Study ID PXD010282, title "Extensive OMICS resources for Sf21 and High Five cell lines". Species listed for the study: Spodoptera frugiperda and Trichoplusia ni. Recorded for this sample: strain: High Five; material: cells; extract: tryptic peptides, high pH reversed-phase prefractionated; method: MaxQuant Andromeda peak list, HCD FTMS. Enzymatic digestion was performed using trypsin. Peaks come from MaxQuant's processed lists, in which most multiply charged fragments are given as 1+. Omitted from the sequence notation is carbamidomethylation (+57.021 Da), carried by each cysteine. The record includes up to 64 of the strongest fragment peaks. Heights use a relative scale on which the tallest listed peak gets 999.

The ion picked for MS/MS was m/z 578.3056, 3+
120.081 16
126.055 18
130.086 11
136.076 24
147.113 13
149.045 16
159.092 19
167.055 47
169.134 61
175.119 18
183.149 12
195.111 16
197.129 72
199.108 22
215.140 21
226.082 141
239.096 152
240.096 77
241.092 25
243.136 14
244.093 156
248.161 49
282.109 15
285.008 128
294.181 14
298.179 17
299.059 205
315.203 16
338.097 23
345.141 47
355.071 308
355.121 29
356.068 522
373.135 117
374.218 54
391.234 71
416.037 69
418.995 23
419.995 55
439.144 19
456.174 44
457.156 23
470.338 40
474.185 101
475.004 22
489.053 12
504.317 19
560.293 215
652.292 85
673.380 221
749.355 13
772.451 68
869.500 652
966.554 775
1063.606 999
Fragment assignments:
* 175.119 = y1
* 374.218 = y3
* 560.293 = y4
* 673.380 = y5
* 772.451 = y6
* 869.500 = y7
* 966.554 = y8
* 1063.606 = y9
* 244.093 = b2
* 373.135 = b3
* 474.185 = b4
* 226.082 = b2-18
* 355.121 = b3-18
* 456.174 = b4-18
* 457.156 = b4-17
* 652.292 = b6-18
* 749.355 = b7-18
* 345.141 = a3
* 169.134 = PV-28 internal
* 195.111 = PP internal
* 197.129 = PV internal
* 199.108 = TP internal
* 294.181 = PVP internal
* 298.179 = TPV internal
* 391.234 = PVPP internal
* 504.317 = PPPVL internal
* 159.092 = imm. W
Candidate: [Acetyl]-SNETPVPPPVLWAQR 0.99
Molecular formula: C79H121N21O23
Monoisotopic mass: 1731.8944 Da
Share of listed intensity explained: 68%
Backbone bonds with an ion: 11 of 14
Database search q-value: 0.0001
Order not shown by the fragments: S1-N2, P5-V6, A13-Q14